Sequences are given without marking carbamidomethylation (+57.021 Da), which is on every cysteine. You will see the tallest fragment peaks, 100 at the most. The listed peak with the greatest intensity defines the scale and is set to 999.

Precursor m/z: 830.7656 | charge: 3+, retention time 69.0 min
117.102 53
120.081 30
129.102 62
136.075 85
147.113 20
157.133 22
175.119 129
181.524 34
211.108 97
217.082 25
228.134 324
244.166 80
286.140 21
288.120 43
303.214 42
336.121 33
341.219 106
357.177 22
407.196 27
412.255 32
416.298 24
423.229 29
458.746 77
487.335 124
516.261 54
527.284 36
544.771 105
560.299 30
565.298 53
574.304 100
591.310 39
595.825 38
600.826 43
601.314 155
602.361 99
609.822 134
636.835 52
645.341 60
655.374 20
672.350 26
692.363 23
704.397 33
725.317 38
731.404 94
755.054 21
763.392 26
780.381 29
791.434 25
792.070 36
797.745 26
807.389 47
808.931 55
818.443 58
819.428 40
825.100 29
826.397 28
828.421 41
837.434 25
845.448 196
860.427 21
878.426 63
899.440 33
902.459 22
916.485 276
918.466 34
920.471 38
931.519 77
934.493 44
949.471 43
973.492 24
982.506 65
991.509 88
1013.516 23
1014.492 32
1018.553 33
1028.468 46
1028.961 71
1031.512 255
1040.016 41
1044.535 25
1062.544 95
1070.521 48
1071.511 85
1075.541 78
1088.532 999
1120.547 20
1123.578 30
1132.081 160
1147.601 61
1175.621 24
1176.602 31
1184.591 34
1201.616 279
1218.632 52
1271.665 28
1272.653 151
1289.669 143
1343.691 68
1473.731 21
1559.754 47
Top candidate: VQLADKYLSEAALGDANEDAIKR 0.99
Modifications: none; Elemental formula: C107H176N30O38; Mass error: -0.5 ppm; Matched intensity: 78%; Bond coverage: 22 of 22; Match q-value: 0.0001; Residues whose order the peaks leave open: none
Peak labels: y1 at 175.119, y2 at 303.214, y3 at 416.298, y4 at 487.335, y5 at 602.361, y6 at 731.404, y7 at 845.448, y7++ at 423.229, y8 at 916.485, y8++ at 458.746, y9 at 1031.512, y9++ at 516.261, y10 at 1088.532, y10++ at 544.771, y11 at 1201.616, y11++ at 601.314, y12 at 1272.653, y12++ at 636.835, y13 at 1343.691, y13++ at 672.350, y15 at 1559.754, y15++ at 780.381, y17++ at 918.466, y18++ at 982.506, y19++ at 1040.016, y20++ at 1075.541, y21++ at 1132.081, y21+++ at 755.054, y22+++ at 797.745, b2 at 228.134, b3 at 341.219, b4 at 412.255, b5 at 527.284, b6 at 655.374, b7 at 818.443, b8 at 931.519, b9 at 1018.553, b10 at 1147.601, b10++ at 574.304, b11 at 1218.632, b11++ at 609.822, b12 at 1289.669, b12++ at 645.341, y7-NH3 at 828.421, y9-NH3 at 1014.492, y10-H2O at 1070.521, y10-NH3 at 1071.511, y11-NH3 at 1184.591, y21-NH3++ at 1123.578, b2-NH3 at 211.108, b10-H2O++ at 565.298, b12-H2O at 1271.665, int SE at 217.082, int LGD at 286.140, int SEA at 288.120, int ALGD at 357.177, int DKY at 407.196, imm Y at 136.075

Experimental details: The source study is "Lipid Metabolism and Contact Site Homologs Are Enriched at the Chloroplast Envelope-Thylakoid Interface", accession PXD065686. Species: Lathyrus oleraceus. Recorded for this sample: material: chloroplast membrane fraction; extract: sucrose gradient membrane fraction, in-gel tryptic digest. The sample was digested using trypsin. MS instrument: Orbitrap Eclipse.